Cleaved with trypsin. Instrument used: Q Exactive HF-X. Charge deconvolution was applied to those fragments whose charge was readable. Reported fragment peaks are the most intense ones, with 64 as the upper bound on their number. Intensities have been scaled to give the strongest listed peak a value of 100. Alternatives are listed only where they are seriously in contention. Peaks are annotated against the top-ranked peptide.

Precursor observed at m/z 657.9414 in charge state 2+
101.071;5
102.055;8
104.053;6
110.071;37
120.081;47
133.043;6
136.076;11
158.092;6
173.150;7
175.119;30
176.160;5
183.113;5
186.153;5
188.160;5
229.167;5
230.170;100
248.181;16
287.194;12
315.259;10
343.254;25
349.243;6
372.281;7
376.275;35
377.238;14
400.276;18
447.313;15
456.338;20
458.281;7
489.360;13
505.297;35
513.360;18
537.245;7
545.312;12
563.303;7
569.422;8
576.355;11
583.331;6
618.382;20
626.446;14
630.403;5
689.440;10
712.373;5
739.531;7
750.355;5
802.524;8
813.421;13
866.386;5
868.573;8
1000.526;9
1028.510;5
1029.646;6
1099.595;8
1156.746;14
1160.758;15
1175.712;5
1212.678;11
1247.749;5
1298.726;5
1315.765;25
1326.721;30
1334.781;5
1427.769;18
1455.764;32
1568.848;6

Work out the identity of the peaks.
y(1) +K[TMT6plex]	376.275
y(2) +A	447.313
y(3) +E	576.355
y(4) +L	689.440
y(5) +L	802.524
b(1) +[TMT6plex]-G	287.194
b(2) +L	400.276
b(3) +L	513.360
b(4) +L	626.446
b(5) +L	739.531
b(6) +E	868.573
a(2)	372.281
imm. E	102.055
whole tag	230.170

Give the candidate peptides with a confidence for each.
[TMT6plex]-GLLLLEAK[TMT6plex] 99%

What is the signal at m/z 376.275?
That's y(1) at m/z 376.275, in other words the last residue (K), charge 1+.

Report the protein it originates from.
GrpE protein homolog 2, mitochondrial (GRPEL2, Q8TAA5), residues 146 to 153.

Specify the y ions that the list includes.
y1, y2, y3, y4 and y5.

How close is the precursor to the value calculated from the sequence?
Since the calculated m/z is 657.9417, the error works out to -0.4 ppm.